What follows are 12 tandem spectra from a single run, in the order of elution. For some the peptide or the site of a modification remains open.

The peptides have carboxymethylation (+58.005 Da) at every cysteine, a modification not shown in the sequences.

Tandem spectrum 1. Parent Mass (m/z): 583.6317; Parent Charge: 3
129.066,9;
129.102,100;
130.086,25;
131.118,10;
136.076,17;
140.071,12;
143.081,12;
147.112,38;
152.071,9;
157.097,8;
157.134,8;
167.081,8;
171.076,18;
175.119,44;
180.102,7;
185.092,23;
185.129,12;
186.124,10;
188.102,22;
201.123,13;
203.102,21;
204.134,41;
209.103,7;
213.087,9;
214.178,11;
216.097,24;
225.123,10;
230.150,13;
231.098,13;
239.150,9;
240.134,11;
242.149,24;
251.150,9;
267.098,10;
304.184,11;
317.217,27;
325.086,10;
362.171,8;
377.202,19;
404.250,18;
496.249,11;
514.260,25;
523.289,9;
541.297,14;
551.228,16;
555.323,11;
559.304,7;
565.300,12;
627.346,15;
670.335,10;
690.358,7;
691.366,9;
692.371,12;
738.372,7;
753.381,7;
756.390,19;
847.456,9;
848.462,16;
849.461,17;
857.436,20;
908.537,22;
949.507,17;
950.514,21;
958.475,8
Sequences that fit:
#1 ETTKVETTTEIHTEK isolated at M+2	very strong
Elemental formula: C73H123N19O30
Theoretical neutral mass: 1745.8683 Da
Explained intensity: 36%
Bonds covered: 9 of 14
Species: Callithrix jacchus
Assignments: [(129.102, "y1-H2O"), (130.086, "y1-NH3"), (147.112, "y1"), (180.102, "y3-H2O 2+"), (203.102, "a2"), (213.087, "b2-H2O"), (231.098, "b2"), (377.202, "y3"), (496.249, "b9 2+"), (514.260, "y4"), (541.297, "b5-H2O"), (559.304, "b5"), (627.346, "y5"), (670.335, "b6-H2O"), (738.372, "y6-H2O"), (756.390, "y6"), (857.436, "y7"), (958.475, "y8")]

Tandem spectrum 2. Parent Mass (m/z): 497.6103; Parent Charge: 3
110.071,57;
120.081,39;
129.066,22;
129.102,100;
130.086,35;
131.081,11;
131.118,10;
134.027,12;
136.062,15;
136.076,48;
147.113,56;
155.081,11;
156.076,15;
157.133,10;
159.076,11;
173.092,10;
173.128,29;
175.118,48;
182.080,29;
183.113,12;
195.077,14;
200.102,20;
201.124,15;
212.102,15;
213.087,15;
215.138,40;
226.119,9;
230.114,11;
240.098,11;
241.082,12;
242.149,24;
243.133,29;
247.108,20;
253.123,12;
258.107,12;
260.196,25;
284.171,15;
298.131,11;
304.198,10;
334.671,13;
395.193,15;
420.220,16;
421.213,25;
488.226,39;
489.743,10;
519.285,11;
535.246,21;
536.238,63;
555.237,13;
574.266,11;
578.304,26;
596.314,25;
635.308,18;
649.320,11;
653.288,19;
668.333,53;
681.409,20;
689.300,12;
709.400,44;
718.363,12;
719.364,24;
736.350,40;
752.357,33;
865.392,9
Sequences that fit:
#1 RAPSPSLLPASEHK isolated at M+1	strong
Elemental formula: C65H108N20O20
Theoretical neutral mass: 1488.8049 Da
Explained intensity: 29%
Bonds covered: 5 of 13
Species: Callithrix jacchus
Assignments: [(110.071, "immonium H"), (129.102, "y1-H2O"), (130.086, "y1-NH3"), (147.113, "y1"), (284.171, "y2"), (334.671, "y6 2+"), (578.304, "b6-H2O"), (596.314, "b6"), (668.333, "y6"), (709.400, "b7")]

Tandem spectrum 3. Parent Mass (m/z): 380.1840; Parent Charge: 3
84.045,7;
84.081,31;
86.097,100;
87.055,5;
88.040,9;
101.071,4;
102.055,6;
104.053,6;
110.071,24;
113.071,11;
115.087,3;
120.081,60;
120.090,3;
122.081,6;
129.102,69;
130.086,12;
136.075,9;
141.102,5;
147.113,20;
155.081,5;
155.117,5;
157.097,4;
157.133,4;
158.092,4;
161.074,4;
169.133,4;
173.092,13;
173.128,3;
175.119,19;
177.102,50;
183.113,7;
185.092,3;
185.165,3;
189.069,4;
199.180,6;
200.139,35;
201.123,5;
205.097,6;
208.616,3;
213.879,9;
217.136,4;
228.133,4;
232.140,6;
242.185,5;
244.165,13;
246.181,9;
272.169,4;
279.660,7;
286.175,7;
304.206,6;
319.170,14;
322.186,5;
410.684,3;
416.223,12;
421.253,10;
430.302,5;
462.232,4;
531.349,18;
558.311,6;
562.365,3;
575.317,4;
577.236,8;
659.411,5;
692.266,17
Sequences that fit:
#1 GFLKDCPSGR isolated at M+1	very strong
Elemental formula: C48H76N14O16S
Theoretical neutral mass: 1136.5284 Da
Explained intensity: 45%
Bonds covered: 8 of 9
Assignments: [(84.081, "immonium K-NH3"), (86.097, "immonium L/I"), (88.040, "immonium D"), (120.081, "immonium F"), (158.092, "y1-NH3"), (175.119, "y1"), (177.102, "a2"), (205.097, "b2"), (208.616, "y4 2+"), (232.140, "y2"), (319.170, "y3"), (410.684, "y7 2+"), (416.223, "y4"), (577.236, "y5"), (692.266, "y6")]

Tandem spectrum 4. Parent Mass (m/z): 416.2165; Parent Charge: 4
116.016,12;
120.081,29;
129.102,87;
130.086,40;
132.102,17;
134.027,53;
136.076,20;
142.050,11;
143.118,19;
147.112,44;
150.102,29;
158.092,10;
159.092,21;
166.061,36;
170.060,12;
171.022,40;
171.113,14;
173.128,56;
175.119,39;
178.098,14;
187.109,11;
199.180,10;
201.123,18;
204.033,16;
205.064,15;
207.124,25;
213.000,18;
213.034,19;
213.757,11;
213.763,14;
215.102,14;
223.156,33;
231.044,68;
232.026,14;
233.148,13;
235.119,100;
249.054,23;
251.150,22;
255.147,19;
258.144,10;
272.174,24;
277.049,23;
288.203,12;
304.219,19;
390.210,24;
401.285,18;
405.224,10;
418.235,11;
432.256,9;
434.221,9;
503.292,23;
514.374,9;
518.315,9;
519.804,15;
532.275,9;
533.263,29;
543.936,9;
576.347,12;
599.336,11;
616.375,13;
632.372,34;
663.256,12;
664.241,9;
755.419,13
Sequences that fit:
#1 CDPHIGLLHR[+28.0313]GTEK	weak
Assignments: [(129.102, "y1-H2O"), (130.086, "y1-NH3"), (134.027, "a1"), (147.112, "y1"), (249.054, "a2"), (258.144, "y2-H2O"), (277.049, "b2"), (434.221, "y4"), (519.804, "y9 2+"), (576.347, "y10 2+"), (663.256, "b6-H2O"), (755.419, "y6")]

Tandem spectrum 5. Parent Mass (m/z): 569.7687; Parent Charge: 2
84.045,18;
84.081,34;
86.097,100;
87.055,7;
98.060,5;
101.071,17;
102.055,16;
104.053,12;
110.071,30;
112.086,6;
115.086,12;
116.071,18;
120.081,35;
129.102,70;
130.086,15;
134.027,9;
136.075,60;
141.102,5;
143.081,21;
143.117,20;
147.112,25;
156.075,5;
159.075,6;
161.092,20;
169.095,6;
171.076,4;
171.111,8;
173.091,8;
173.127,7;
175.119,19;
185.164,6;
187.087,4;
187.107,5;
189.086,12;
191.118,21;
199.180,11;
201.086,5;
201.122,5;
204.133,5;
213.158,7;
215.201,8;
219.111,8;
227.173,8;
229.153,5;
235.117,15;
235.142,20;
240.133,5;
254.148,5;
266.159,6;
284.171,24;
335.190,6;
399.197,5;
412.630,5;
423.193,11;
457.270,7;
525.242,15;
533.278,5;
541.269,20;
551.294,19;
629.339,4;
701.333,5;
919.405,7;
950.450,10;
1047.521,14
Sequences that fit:
#1 STCDDSILVK	very weak
Assignments: [(84.081, "immonium K-NH3"), (86.097, "immonium L/I"), (129.102, "y1-H2O"), (130.086, "y1-NH3"), (147.112, "y1"), (161.092, "a2"), (171.076, "b2-H2O"), (189.086, "b2"), (229.153, "y2-NH3"), (950.450, "y8")]

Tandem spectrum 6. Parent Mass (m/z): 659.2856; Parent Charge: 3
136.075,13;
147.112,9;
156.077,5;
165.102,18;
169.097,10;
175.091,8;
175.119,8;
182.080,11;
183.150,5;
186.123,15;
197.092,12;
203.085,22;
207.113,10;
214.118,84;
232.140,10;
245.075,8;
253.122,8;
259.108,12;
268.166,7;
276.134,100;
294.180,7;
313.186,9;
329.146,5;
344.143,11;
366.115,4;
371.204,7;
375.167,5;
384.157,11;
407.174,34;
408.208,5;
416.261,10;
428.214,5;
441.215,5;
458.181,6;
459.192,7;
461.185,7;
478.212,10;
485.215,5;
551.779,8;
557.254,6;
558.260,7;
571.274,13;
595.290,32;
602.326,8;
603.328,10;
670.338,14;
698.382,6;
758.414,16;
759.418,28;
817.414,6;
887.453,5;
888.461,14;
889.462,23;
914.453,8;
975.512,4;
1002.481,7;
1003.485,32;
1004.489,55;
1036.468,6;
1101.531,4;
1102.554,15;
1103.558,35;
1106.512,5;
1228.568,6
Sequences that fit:
#1 AEFHPNSCNTFVYSSSK	strong
Elemental formula: C86H122N22O30S
Theoretical neutral mass: 1974.8418 Da
Explained intensity: 7%
Bonds covered: 6 of 16
Assignments: [(136.075, "immonium Y"), (147.112, "y1"), (408.208, "y4"), (485.215, "b4"), (571.274, "y5"), (670.338, "y6"), (817.414, "y7")]

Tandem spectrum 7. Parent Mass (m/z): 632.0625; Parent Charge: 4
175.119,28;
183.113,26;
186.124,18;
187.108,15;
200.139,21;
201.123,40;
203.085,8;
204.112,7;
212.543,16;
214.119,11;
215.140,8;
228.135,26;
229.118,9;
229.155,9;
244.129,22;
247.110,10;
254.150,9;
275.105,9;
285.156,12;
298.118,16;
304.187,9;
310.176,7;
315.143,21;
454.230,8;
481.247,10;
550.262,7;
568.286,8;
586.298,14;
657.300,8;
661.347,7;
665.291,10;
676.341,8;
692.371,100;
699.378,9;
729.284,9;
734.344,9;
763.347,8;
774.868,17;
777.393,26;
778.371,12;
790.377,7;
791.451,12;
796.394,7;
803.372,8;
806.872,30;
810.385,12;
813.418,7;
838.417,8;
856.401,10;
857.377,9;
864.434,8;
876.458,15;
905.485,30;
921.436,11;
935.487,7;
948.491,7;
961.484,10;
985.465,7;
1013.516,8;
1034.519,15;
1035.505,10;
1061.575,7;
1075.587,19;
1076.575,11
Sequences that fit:
#1 WQVTAINVGNINNDKKDEM[+15.9949]YR isolated at M+1	very strong
Elemental formula: C108H170N32O36S
Theoretical neutral mass: 2523.2176 Da
Explained intensity: 25%
Bonds covered: 10 of 20
Species: Callithrix jacchus
Assignments: [(175.119, "y1"), (285.156, "internal GNI"), (298.118, "b2-NH3"), (315.143, "b2"), (550.262, "y4-CH4SO"), (568.286, "b5-H2O"), (586.298, "b5"), (699.378, "b6"), (729.284, "y5"), (774.868, "y13-CH4SO 2+"), (778.371, "y12 2+"), (796.394, "b7-NH3"), (806.872, "y13 2+"), (813.418, "b7"), (856.401, "y14 2+"), (857.377, "y6"), (985.465, "y7")]

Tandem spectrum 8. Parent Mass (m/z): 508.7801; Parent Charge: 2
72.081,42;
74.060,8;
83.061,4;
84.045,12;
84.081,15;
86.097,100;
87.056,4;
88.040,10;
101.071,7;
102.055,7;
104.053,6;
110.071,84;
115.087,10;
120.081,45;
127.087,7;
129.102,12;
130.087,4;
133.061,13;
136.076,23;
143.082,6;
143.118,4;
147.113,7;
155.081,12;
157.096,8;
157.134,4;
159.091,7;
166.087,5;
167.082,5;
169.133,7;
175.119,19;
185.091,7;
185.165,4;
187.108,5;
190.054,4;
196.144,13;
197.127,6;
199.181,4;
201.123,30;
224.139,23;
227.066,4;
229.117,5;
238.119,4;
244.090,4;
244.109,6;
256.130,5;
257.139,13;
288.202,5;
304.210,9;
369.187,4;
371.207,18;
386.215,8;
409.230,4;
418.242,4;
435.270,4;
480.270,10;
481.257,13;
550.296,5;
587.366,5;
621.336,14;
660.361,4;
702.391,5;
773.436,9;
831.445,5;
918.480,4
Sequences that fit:
#1 AAGPVADLFR	strong
Elemental formula: C46H73N13O13
Theoretical neutral mass: 1015.5451 Da
Explained intensity: 35%
Bonds covered: 6 of 9
Assignments: [(72.081, "immonium V"), (86.097, "immonium L/I"), (88.040, "immonium D"), (115.087, "a2"), (120.081, "immonium F"), (143.082, "b2"), (175.119, "y1"), (409.230, "y7 2+"), (418.242, "y3-NH3"), (435.270, "y3"), (550.296, "y4"), (621.336, "y5"), (702.391, "y6-H2O")]

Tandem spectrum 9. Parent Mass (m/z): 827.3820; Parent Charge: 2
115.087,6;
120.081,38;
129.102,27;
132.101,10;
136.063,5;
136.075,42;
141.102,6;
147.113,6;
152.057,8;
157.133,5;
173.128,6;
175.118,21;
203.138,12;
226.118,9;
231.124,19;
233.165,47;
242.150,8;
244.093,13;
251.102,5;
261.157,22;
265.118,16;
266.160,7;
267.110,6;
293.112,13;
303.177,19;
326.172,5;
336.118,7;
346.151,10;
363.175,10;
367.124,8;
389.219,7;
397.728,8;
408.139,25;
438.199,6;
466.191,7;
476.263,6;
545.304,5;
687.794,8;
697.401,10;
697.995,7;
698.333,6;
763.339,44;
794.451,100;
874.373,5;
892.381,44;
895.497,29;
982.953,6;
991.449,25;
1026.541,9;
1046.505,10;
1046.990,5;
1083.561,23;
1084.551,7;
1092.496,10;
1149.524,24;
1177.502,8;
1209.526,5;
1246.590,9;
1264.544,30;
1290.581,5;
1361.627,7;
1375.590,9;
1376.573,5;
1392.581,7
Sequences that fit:
#1 FLQDGTVEGCLEQR isolated at M+1	very strong
Elemental formula: C69H109N19O26S
Theoretical neutral mass: 1651.7512 Da
Explained intensity: 37%
Bonds covered: 10 of 13
Species: Callithrix jacchus
Assignments: [(120.081, "immonium F"), (175.118, "y1"), (233.165, "a2"), (261.157, "b2"), (303.177, "y2"), (389.219, "b3"), (545.304, "y4"), (687.794, "y12-H2O 2+"), (763.339, "y6"), (874.373, "y7-H2O"), (892.381, "y7"), (991.449, "y8"), (1092.496, "y9"), (1149.524, "y10"), (1264.544, "y11")]

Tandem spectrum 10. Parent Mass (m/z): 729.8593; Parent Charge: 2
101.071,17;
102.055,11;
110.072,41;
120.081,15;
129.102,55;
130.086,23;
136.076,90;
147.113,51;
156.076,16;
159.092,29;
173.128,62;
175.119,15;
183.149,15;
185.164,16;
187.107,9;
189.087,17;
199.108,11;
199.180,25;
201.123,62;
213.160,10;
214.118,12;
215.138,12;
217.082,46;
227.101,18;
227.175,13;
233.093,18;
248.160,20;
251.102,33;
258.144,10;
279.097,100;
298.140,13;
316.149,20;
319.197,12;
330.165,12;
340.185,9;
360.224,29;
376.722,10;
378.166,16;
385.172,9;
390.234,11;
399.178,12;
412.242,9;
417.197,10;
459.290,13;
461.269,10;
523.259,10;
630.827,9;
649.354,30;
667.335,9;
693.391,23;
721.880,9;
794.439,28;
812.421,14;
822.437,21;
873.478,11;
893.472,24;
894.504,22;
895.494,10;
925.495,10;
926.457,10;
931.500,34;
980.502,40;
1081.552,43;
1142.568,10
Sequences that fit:
#1 YDVTSAESFVNVK	very strong
Elemental formula: C65H99N15O23
Theoretical neutral mass: 1457.7038 Da
Explained intensity: 43%
Bonds covered: 9 of 12
Assignments: [(102.055, "immonium E"), (120.081, "immonium F"), (129.102, "y1-H2O"), (130.086, "y1-NH3"), (136.076, "immonium Y"), (147.113, "y1"), (251.102, "a2"), (279.097, "b2"), (298.140, "internal DVT-H2O"), (316.149, "internal DVT"), (360.224, "y3"), (378.166, "b3"), (459.290, "y4"), (693.391, "y6"), (822.437, "y7"), (893.472, "y8"), (980.502, "y9"), (1081.552, "y10")]

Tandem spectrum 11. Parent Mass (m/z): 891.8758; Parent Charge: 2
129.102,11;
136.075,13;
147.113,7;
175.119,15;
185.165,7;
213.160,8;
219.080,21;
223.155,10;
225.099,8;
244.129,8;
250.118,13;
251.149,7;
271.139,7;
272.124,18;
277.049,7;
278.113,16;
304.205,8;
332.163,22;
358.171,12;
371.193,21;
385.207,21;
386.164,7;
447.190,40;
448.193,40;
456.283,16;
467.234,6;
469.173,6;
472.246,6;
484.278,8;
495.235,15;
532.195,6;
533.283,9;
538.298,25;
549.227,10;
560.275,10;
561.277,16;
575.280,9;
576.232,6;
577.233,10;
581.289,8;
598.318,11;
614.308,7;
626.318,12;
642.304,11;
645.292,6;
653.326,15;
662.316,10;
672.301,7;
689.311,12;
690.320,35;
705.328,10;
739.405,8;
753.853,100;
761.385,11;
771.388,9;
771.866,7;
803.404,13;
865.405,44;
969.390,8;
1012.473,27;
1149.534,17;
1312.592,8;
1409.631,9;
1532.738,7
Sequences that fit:
#1 CDPPYHFPDDLSYR	very strong
Elemental formula: C80H107N19O26S
Theoretical neutral mass: 1781.7355 Da
Explained intensity: 34%
Bonds covered: 9 of 13
Assignments: [(136.075, "immonium Y"), (175.119, "y1"), (277.049, "b2"), (495.235, "internal PPYH"), (538.298, "y4"), (642.304, "internal PPYHF"), (653.326, "y5"), (705.328, "y11 2+"), (753.853, "y12 2+"), (865.405, "y7"), (1012.473, "y8"), (1149.534, "y9"), (1312.592, "y10")]

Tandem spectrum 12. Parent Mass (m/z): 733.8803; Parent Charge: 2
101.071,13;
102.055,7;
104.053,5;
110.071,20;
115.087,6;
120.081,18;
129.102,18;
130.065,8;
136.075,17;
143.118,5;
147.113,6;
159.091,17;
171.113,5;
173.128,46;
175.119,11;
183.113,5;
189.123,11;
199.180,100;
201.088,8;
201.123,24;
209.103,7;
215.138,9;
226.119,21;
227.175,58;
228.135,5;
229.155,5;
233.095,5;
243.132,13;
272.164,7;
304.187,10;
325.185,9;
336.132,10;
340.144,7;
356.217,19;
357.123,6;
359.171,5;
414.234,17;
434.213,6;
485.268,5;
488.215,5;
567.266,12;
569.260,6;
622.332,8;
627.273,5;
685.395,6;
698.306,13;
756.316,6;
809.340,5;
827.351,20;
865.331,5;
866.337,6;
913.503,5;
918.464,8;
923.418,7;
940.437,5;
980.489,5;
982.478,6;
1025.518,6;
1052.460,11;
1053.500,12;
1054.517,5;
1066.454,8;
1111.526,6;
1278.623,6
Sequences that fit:
#1 LLEMNLMHAPQVA	very strong
Elemental formula: C64H107N17O18S2
Theoretical neutral mass: 1465.7421 Da
Explained intensity: 46%
Bonds covered: 7 of 12
Assignments: [(101.071, "immonium Q"), (102.055, "immonium E"), (104.053, "immonium M"), (110.071, "immonium H"), (171.113, "y2-H2O"), (189.123, "y2"), (199.180, "a2"), (227.175, "b2"), (325.185, "internal PQV"), (340.144, "internal MHA"), (356.217, "b3"), (359.171, "internal MNL"), (414.234, "y4"), (434.213, "internal HAPQ"), (485.268, "y5"), (488.215, "internal LEMN"), (567.266, "b10-NH3 2+"), (622.332, "y6"), (980.489, "y9"), (982.478, "b8"), (1025.518, "a9"), (1053.500, "b9"), (1111.526, "y10"), (1278.623, "b11")]

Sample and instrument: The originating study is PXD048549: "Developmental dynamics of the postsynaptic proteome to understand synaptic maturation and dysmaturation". Species in the dataset: Callithrix jacchus and Mus musculus. Experimental condition: health: normal; time: adult; extract: postsynaptic density fraction. Protein cleavage by trypsin. Instrument used: Q Exactive HF-X. Fragmentation used: HCD.